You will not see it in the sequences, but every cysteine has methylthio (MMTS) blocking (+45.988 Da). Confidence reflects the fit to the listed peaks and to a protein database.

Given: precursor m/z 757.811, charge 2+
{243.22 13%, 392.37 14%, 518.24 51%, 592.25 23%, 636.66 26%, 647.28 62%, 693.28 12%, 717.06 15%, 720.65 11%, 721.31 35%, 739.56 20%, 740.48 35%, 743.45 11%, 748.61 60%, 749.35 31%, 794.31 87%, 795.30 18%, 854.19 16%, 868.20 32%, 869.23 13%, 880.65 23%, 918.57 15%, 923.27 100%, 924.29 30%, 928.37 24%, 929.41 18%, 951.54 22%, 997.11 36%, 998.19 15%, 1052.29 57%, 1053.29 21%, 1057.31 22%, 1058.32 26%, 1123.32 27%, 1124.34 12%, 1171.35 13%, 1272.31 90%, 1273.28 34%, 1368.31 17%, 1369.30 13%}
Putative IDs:
- LECAEEFENQEK (almost certain, 99%)
Modified residues: only the fixed ones
Chemical formula: C62H95N15O25S2
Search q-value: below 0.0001
Organism: Bemisia tabaci
Precursor neutral mass: 1513.607 Da
Peak assignments: 518.24 [y4], 647.28 [y5], 794.31 [y6], 923.27 [y7], 1052.29 [y8], 1123.32 [y9], 1272.31 [y10], 636.66 [y10^2], 243.22 [b2], 592.25 [b5], 721.31 [b6], 868.20 [b7], 997.11 [b8], 1368.31 [b11], 748.61 [precursor-18^2], 795.30 [y6 isotope], 869.23 [b7 isotope], 924.29 [y7 isotope], 998.19 [b8 isotope], 1053.29 [y8 isotope], 1124.34 [y9 isotope], 1273.28 [y10 isotope], 1369.30 [b11 isotope]

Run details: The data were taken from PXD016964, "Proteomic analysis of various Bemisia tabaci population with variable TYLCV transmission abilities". Organism(s): Bemisia tabaci. Conditions of this sample: material: whole adult insects; medium: cotton seedlings. Protein cleavage by trypsin. The instrument used was LTQ Orbitrap Velos. Fragment tolerance: 0.5 m/z.